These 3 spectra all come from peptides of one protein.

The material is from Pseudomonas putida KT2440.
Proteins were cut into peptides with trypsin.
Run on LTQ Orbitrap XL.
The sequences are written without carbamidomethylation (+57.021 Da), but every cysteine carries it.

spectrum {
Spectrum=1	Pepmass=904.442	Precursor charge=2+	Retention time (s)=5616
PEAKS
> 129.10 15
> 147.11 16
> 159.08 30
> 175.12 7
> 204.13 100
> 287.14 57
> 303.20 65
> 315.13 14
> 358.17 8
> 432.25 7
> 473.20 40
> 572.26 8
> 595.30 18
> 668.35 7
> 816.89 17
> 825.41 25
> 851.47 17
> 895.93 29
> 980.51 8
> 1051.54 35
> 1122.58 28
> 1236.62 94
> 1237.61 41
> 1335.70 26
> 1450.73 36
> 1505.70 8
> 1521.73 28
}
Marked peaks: 129.10 = y1-18, 147.11 = y1, 159.08 = b2, 204.13 = y2, 287.14 = b3, 303.20 = y3, 315.13 = QAD internal, 358.17 = b4, 432.25 = y4, 473.20 = b5, 572.26 = b6, 595.30 = y5, 668.35 = y12(2+), 816.89 = y15-17(2+), 825.41 = y15(2+), 851.47 = y7, 895.93 = p-17(2+), 980.51 = y8, 1051.54 = y9, 1122.58 = y10, 1236.62 = y11, 1335.70 = y12, 1450.73 = y13, 1505.70 = b14, 1521.73 = y14
Call: SAQADVNAAEKQYEVGK
Match confidence: 99%
Also possible: none close

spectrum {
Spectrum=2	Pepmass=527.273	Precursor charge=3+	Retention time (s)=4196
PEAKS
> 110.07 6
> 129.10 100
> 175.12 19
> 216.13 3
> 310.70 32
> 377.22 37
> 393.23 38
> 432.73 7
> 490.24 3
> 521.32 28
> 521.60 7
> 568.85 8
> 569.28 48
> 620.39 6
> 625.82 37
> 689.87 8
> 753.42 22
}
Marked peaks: 175.12 = y1, 216.13 = SK internal, 310.70 = y5(2+), 393.23 = y3, 432.73 = y7(2+), 490.24 = y8(2+), 521.32 = y4, 521.60 = p-17(3+), 569.28 = y10(2+), 620.39 = y5, 625.82 = y11(2+), 689.87 = y12(2+)
Call: NSKLSADEDVKFAR
Match confidence: 99%
Also possible: none close

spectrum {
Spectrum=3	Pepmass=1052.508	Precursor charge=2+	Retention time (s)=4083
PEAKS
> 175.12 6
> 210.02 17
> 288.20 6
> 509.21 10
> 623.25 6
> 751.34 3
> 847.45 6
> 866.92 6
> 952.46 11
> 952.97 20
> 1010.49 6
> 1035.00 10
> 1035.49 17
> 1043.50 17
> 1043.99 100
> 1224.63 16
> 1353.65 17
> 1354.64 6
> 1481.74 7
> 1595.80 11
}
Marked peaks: 175.12 = y1, 288.20 = y2, 509.21 = b5, 623.25 = b6, 751.34 = b7, 866.92 = y14(2+), 952.46 = y16(2+), 952.97 = y16(2+)+i, 1010.49 = y8, 1043.50 = p-18(2+), 1043.99 = p-17(2+), 1224.63 = y10, 1353.65 = y11, 1481.74 = y12, 1595.80 = y13
Call: AEGNHNKETLNYTQSELR
Match confidence: 99%
Also possible: none close

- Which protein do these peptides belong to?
  Agglutination protein (tolC, Q88EE6).

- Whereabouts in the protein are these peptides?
  NSKLSADEDVKFAR (44-57), AEGNHNKETLNYTQSELR (82-99), SAQADVNAAEKQYEVGK (253-269).

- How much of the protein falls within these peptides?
  Covered residues: 49/452 (11%).